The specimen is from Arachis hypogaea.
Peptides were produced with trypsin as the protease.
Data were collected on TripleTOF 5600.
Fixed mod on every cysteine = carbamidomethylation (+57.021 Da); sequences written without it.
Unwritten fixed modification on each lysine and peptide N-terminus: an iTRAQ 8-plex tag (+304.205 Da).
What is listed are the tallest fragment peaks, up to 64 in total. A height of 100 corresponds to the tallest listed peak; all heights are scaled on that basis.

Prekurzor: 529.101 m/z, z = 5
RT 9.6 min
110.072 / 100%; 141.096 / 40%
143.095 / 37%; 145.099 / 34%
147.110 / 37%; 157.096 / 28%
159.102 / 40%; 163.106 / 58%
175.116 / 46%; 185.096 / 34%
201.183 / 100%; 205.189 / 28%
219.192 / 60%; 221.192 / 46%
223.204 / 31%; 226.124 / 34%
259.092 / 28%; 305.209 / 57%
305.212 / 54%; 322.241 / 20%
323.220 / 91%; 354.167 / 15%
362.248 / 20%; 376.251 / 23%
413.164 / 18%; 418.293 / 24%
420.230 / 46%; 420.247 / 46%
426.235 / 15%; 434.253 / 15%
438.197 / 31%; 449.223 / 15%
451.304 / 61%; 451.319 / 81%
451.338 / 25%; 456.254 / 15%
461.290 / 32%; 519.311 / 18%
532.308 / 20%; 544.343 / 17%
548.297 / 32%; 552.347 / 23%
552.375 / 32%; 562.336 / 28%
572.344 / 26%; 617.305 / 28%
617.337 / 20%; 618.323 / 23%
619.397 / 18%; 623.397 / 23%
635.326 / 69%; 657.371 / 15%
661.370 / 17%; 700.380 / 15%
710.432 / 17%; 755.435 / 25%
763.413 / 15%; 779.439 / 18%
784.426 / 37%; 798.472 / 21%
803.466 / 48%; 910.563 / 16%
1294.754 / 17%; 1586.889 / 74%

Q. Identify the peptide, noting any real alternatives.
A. DQSVQKPDPQLSSATK
Conf.: firm

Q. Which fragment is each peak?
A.
y1: 451.319
y2: 552.375
y3: 623.397
y4: 710.432
y6: 910.563
b1: 420.247
b2: 548.297
b3: 635.326
b6: 1294.754
y9-NH3²⁺: 617.337
b9-NH3: 1586.889
cleaved tag: 305.212